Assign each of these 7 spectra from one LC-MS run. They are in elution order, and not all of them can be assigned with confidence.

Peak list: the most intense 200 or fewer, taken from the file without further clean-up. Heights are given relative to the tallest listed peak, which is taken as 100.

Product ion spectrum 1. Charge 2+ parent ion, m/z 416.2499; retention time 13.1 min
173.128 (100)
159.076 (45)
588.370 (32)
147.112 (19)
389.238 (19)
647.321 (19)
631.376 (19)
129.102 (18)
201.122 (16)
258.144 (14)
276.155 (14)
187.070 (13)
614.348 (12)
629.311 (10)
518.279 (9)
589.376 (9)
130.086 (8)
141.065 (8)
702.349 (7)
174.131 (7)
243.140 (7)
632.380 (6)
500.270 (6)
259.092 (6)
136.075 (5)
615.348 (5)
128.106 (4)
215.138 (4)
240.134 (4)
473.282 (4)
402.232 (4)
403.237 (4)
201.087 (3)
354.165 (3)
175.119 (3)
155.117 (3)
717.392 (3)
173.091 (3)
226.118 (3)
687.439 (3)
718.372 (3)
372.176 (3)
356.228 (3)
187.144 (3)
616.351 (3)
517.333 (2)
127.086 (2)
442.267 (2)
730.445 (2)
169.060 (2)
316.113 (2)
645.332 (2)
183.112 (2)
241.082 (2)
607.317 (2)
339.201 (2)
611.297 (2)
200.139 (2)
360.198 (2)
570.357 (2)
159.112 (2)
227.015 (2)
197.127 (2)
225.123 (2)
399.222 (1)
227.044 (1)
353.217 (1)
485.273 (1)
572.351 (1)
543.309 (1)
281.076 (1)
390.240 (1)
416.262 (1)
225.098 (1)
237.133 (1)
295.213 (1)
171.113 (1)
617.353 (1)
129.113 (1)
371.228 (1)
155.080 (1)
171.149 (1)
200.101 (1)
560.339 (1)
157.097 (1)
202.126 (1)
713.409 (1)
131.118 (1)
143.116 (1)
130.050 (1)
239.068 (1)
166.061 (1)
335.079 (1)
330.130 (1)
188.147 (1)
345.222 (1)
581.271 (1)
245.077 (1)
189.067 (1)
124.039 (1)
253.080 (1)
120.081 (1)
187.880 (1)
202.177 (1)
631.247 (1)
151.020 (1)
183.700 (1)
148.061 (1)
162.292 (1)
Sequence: [Carbamyl]-TVAKLEK
Assignment confidence: 55%
Other possibilities: TVAK[Carbamyl]LEK (35%)
Taxon: Homo sapiens
Identified fragments, assuming the first:
  147.112 y1
  276.155 y2
  389.238 y3
  517.333 y4
  588.370 y5
  687.439 y6
  129.102 y1-H2O
  130.086 y1-NH3
  258.144 y2-H2O
  371.228 y3-H2O
  570.357 y5-H2O
  226.118 b2-H2O
  442.267 AKLE internal
  390.240 y3+i
  589.376 y5+i

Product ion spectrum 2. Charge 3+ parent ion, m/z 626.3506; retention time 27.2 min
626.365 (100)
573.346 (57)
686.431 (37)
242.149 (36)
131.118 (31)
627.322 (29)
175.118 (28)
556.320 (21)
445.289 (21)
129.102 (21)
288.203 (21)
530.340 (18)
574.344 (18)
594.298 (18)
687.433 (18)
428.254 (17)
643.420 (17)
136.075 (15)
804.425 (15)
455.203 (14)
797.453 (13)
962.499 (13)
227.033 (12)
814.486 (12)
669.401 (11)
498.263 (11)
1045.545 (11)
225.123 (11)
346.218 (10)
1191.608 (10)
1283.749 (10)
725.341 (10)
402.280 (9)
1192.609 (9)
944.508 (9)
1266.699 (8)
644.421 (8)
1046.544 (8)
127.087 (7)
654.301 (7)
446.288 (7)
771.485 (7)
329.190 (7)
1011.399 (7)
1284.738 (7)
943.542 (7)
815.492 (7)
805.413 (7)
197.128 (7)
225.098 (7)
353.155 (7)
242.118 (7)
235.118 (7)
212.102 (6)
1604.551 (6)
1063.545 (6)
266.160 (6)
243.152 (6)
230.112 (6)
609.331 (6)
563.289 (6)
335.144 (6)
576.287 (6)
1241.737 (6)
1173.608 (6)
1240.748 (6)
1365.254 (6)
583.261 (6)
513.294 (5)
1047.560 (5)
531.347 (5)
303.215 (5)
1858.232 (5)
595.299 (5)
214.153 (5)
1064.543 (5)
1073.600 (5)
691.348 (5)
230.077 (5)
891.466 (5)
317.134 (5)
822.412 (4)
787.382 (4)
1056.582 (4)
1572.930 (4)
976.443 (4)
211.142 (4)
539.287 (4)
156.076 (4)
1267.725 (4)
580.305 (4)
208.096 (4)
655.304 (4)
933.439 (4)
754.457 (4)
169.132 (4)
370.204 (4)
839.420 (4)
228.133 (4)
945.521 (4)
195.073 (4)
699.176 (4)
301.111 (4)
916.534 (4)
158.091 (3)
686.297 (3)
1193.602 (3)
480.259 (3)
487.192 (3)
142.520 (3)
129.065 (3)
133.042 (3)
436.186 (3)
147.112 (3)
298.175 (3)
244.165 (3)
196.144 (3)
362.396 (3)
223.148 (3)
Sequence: LQQSHPLSATQIQVK[Carbamyl]R
Assignment confidence: 90%
Monoisotopic mass: 1876.0279 Da | Mass error: +1.1 ppm | Taxon: Homo sapiens | Order not fixed by the main ion series: L1-Q2, S4-H5
Identified fragments:
  175.118 y1
  346.218 y2
  445.289 y3
  223.148 y3^2
  573.346 y4
  686.431 y5
  814.486 y6
  1073.600 y9
  1283.749 y11
  242.149 b2
  370.204 b3
  594.298 b5
  691.348 b6
  804.425 b7
  891.466 b8
  962.499 b9
  1063.545 b10
  1191.608 b11
  158.091 y1-NH3
  329.190 y2-NH3
  428.254 y3-NH3
  556.320 y4-NH3
  669.401 y5-NH3
  797.453 y6-NH3
  1056.582 y9-NH3
  1266.699 y11-NH3
  225.123 b2-NH3
  576.287 b5-H2O
  1045.545 b10-H2O
  1173.608 b11-H2O
  214.153 a2
  211.142 PL internal
  212.102 TQ-H2O internal
  225.098 SH internal
  228.133 QV internal
  230.112 TQ internal
  235.118 HP internal
  298.175 PLS internal
  335.144 QSH-H2O internal
  353.155 QSH internal
  243.152 b2+i
  446.288 y3+i
  574.344 y4+i
  595.299 b5+i
  687.433 y5+i
  815.492 y6+i
  1046.544 b10-H2O+i
  1064.543 b10+i
  1192.609 b11+i
  1193.602 b11+2i

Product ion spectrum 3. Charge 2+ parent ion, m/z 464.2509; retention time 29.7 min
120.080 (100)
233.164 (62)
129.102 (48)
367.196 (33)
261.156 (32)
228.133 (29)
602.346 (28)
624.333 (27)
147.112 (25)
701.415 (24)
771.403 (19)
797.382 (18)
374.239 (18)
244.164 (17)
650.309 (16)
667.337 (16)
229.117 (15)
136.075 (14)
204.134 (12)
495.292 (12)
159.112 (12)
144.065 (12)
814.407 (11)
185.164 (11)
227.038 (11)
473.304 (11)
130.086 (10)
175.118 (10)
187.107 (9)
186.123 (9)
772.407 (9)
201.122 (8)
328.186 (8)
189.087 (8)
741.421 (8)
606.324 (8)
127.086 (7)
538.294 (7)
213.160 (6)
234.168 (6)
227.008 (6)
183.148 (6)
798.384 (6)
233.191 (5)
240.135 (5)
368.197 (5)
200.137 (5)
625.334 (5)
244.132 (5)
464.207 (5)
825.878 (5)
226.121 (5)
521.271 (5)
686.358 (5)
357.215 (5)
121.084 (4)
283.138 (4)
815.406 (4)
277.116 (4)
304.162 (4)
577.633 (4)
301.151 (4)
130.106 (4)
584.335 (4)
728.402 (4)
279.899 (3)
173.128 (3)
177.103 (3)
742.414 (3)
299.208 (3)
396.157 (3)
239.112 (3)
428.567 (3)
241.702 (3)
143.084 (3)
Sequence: [Carbamyl]-LFEKYGK
Assignment confidence: 60%
Other possibilities: LFEK[Carbamyl]YGK (25%)
Taxon: Homo sapiens
Identified fragments, assuming the first:
  147.112 y1
  204.134 y2
  367.196 y3
  495.292 y4
  624.333 y5
  771.403 y6
  304.162 b2
  130.086 y1-NH3
  186.123 y2-H2O
  187.107 y2-NH3
  606.324 y5-H2O
  129.102 a1
  120.080 immonium F
  136.075 immonium Y
  121.084 immonium F+i
  130.106 a1+i
  368.197 y3+i
  625.334 y5+i
  772.407 y6+i

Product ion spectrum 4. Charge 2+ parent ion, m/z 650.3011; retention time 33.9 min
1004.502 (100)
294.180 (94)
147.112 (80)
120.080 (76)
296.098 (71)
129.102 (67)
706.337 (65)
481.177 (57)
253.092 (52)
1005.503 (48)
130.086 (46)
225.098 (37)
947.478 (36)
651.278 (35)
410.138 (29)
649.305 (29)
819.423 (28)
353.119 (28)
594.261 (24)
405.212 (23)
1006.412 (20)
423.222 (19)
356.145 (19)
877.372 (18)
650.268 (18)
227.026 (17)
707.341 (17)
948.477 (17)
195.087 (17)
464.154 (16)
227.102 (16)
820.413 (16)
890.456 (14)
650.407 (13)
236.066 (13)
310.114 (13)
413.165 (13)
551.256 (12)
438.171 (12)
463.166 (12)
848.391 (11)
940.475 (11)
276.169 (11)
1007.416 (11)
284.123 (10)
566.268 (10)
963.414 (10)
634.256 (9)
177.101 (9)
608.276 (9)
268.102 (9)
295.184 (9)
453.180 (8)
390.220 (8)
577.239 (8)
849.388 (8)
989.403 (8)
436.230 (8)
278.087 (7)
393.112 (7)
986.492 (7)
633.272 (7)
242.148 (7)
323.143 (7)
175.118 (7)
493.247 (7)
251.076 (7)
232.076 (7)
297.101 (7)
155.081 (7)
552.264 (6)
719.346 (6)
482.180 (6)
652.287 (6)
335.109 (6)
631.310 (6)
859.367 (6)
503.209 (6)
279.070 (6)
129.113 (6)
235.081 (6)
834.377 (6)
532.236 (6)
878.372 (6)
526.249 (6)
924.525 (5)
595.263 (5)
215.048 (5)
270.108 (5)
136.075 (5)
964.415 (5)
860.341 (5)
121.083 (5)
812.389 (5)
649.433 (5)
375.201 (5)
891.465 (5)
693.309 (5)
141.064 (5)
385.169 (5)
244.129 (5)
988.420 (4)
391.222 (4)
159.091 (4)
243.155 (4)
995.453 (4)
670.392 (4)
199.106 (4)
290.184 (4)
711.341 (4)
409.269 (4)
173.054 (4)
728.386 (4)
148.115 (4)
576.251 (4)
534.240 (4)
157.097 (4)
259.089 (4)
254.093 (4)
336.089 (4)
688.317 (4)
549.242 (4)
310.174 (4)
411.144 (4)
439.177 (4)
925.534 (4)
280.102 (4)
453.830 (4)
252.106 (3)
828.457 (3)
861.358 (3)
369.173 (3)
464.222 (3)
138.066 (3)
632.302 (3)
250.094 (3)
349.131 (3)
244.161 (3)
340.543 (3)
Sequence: [Carbamyl]-DHGGALGPEEFK
Assignment confidence: 90%
Monoisotopic mass: 1298.5891 Da | Mass error: -1.1 ppm | Taxon: Homo sapiens | Order not fixed by the main ion series: D1-H2, G7-E9
Identified fragments:
  147.112 y1
  294.180 y2
  423.222 y3
  706.337 y6
  819.423 y7
  890.456 y8
  947.478 y9
  1004.502 y10
  296.098 b2
  353.119 b3
  410.138 b4
  481.177 b5
  594.261 b6
  877.372 b9
  1006.412 b10
  129.102 y1-H2O
  130.086 y1-NH3
  276.169 y2-H2O
  405.212 y3-H2O
  631.310 y5-H2O
  986.492 y10-H2O
  278.087 b2-H2O
  335.109 b3-H2O
  463.166 b5-H2O
  576.251 b6-H2O
  633.272 b7-H2O
  859.367 b9-H2O
  268.102 a2
  453.180 a5
  566.268 a6
  155.081 GP internal
  195.087 HG internal
  199.106 PE-CO internal
  227.102 PE internal
  242.148 GAL internal
  252.106 HGG internal
  259.089 EE internal
  284.123 GPE internal
  323.143 HGGA internal
  356.145 PEE internal
  413.165 GPEE internal
  503.209 PEEF internal
  120.080 immonium F
  121.083 immonium F+i
  148.115 y1+i
  295.184 y2+i
  297.101 b2+i
  411.144 b4+i
  482.180 b5+i
  595.263 b6+i
  707.341 y6+i
  878.372 b9+i
  891.465 y8+i
  948.477 y9+i
  1005.503 y10+i
  1007.416 b10+i

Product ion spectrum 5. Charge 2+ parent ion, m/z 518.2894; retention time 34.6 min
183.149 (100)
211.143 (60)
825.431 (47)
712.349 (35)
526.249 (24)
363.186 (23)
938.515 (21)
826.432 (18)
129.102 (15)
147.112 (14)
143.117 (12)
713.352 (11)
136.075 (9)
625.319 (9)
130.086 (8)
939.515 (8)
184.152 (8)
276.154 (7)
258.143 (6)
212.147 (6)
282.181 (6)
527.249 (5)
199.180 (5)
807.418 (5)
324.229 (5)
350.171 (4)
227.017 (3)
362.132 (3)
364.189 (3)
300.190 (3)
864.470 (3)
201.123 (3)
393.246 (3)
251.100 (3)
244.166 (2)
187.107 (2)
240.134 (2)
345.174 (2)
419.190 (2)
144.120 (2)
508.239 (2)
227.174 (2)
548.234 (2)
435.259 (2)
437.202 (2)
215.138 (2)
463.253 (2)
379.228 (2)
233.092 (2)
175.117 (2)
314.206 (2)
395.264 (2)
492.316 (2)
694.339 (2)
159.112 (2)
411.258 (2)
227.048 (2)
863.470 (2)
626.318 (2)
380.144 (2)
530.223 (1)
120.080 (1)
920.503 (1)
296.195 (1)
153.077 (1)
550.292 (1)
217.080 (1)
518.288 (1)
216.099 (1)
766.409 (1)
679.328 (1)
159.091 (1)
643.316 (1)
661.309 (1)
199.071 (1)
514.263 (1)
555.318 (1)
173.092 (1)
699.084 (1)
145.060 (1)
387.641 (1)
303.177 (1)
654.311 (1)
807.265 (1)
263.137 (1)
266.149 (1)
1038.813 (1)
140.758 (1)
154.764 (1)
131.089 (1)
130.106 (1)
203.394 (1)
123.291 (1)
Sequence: PLISVYSEK
Assignment confidence: 99%
Monoisotopic mass: 1034.5648 Da | Mass error: -0.5 ppm | Taxon: Homo sapiens | Order not fixed by the main ion series: none
Identified fragments:
  147.112 y1
  276.154 y2
  363.186 y3
  526.249 y4
  625.319 y5
  712.349 y6
  825.431 y7
  938.515 y8
  211.143 b2
  324.229 b3
  411.258 b4
  129.102 y1-H2O
  130.086 y1-NH3
  258.143 y2-H2O
  345.174 y3-H2O
  508.239 y4-H2O
  694.339 y6-H2O
  807.418 y7-H2O
  920.503 y8-H2O
  393.246 b4-H2O
  492.316 b5-H2O
  183.149 a2
  518.288 precursor^2
  159.112 SV-CO internal
  187.107 SV internal
  199.071 SE-H2O internal
  199.180 LI-CO internal
  201.123 IS internal
  217.080 SE internal
  227.174 LI internal
  233.092 YS-H2O internal
  251.100 YS internal
  263.137 VY internal
  282.181 ISV-H2O internal
  296.195 LIS-H2O internal
  300.190 ISV internal
  314.206 LIS internal
  350.171 SVY internal
  362.132 YSE-H2O internal
  380.144 YSE internal
  437.202 SVYS internal
  463.253 ISVY internal
  136.075 immonium Y
  130.106 y1-H2O+i
  131.089 y1-NH3+i
  184.152 a2+i
  212.147 b2+i
  364.189 y3+i
  527.249 y4+i
  626.318 y5+i
  713.352 y6+i
  826.432 y7+i
  939.515 y8+i

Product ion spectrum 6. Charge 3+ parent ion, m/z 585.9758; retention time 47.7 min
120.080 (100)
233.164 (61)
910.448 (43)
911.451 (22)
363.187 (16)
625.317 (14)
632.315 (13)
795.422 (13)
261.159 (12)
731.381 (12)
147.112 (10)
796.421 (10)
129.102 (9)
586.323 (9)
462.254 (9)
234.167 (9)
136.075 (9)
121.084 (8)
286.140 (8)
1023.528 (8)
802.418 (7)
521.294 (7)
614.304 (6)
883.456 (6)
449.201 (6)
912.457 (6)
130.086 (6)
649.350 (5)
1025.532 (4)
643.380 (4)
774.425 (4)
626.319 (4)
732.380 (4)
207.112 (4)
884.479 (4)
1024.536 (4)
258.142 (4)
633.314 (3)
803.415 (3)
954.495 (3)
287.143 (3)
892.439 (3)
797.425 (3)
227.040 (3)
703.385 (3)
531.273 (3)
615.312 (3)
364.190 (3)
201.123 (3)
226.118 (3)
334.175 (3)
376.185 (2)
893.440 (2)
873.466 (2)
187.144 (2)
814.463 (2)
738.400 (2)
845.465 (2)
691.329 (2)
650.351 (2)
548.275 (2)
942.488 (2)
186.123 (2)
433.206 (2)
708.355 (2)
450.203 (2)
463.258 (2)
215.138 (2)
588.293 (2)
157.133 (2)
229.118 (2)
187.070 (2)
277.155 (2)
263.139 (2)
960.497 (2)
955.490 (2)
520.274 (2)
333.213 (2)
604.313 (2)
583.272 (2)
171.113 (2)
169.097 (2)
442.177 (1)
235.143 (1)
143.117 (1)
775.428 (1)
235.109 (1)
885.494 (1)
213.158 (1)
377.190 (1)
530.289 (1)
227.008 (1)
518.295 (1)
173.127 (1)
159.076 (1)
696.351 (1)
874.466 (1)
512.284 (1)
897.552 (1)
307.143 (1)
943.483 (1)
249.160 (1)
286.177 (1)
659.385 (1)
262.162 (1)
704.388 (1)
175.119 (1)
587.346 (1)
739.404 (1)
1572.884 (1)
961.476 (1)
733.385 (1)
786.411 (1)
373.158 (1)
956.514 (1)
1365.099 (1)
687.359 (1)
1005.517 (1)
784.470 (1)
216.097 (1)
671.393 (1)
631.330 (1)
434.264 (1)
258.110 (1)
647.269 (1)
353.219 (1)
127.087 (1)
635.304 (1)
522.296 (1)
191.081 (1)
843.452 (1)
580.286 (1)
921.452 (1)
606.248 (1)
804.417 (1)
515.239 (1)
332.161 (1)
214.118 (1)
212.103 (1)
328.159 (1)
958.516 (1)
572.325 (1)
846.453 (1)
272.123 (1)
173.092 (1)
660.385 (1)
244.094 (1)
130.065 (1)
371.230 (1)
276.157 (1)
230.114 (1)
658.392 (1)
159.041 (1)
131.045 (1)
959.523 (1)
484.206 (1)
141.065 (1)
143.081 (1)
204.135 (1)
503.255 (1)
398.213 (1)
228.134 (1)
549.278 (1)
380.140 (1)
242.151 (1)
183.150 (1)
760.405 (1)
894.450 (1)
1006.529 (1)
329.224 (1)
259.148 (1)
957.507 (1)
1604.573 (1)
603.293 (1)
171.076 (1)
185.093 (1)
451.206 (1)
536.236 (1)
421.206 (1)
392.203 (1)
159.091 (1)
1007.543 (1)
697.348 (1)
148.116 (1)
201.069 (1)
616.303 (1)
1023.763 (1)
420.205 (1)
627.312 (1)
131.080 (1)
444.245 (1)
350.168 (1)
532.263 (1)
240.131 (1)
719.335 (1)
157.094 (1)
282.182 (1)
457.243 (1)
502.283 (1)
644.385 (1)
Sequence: [Carbamyl]-SRPFTVAASFQSTSVK
Assignment confidence: 70%
Other possibilities: anything else (30%)
Identified fragments:
  147.112 y1
  333.213 y3
  434.264 y4
  521.294 y5
  649.350 y6
  883.456 y8
  954.495 y9
  1025.532 y10
  131.045 b1
  531.273 b4
  632.315 b5
  731.381 b6
  802.418 b7
  873.466 b8
  960.497 b9
  129.102 y1-H2O
  130.086 y1-NH3
  631.330 y6-H2O
  604.313 y12-H2O^2
  614.304 b5-H2O
  942.488 b9-H2O
  774.425 a7
  845.465 a8
  212.103 AAS-H2O internal
  230.114 AAS internal
  242.151 VAA internal
  450.203 SFQS internal
  502.283 RPFT internal
  120.080 immonium F
  121.084 immonium F+i
  148.116 y1+i
  451.206 SFQS internal+i
  522.296 y5+i
  615.312 b5-H2O+i
  633.314 b5+i
  650.351 y6+i
  732.380 b6+i
  733.385 b6+2i
  775.428 a7+i
  803.415 b7+i
  804.417 b7+2i
  874.466 b8+i

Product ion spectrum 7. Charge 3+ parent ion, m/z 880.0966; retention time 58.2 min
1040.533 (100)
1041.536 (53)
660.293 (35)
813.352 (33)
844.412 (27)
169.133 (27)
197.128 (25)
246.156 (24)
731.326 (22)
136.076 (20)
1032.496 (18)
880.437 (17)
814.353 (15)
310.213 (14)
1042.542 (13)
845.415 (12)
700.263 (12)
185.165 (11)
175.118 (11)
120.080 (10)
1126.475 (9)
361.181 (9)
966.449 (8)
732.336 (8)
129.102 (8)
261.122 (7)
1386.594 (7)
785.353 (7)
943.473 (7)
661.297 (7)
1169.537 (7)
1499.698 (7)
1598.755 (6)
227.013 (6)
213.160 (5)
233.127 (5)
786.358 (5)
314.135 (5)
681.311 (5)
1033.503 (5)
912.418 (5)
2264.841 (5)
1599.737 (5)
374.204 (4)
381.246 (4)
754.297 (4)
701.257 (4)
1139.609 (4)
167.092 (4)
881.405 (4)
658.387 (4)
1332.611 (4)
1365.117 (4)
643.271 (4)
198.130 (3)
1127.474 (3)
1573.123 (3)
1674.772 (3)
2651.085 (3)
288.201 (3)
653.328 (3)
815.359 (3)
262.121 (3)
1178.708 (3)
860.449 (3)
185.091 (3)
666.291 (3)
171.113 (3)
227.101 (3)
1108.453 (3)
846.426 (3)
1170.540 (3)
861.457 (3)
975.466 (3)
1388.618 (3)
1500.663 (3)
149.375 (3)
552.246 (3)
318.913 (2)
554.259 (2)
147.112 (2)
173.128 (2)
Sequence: FNDEH[Carbamidomethyl]IPESPYLVPVIAPSDDAR
Assignment confidence: 35%
Other possibilities: [Carbamidomethyl]-FNDEHIPESPYLVPVIAPSDDAR (30%); FNDE[Carbamidomethyl]HIPESPYLVPVIAPSDDAR (5%); anything else (30%)
Identified fragments, assuming the first:
  175.118 y1
  246.156 y2
  361.181 y3
  660.293 y6
  731.326 y7
  844.412 y8
  943.473 y9
  1040.533 y10
  1139.609 y11
  262.121 b2
  700.263 b5
  813.352 b6
  1126.475 b9
  1386.594 b11
  1598.755 b13
  643.271 y6-NH3
  1108.453 b9-H2O
  785.353 a6
  169.133 VP-CO internal
  185.091 SP internal
  185.165 LV-CO internal
  197.128 VP internal
  213.160 LV internal
  227.101 PE internal
  233.127 PY-CO internal
  261.122 PY internal
  310.213 LVP internal
  314.135 PES internal
  374.204 PYL internal
  381.246 PVIA internal
  120.080 immonium F
  136.076 immonium Y
  198.130 VP internal+i
  661.297 y6+i
  732.336 y7+i
  786.358 a6+i
  814.353 b6+i
  815.359 b6+2i
  845.415 y8+i
  846.426 y8+2i
  1041.536 y10+i
  1042.542 y10+2i
  1127.474 b9+i

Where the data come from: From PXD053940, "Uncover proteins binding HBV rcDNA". Biological source: Homo sapiens. Recorded for this sample: strain: HepG2-NTCP-K7; material: cell extract; time: 5 min; extract: streptavidin bead pull-down, urea elution. Peptides were generated by digestion with trypsin. Spectra from Orbitrap Exploris 480, fragmentation method HCD.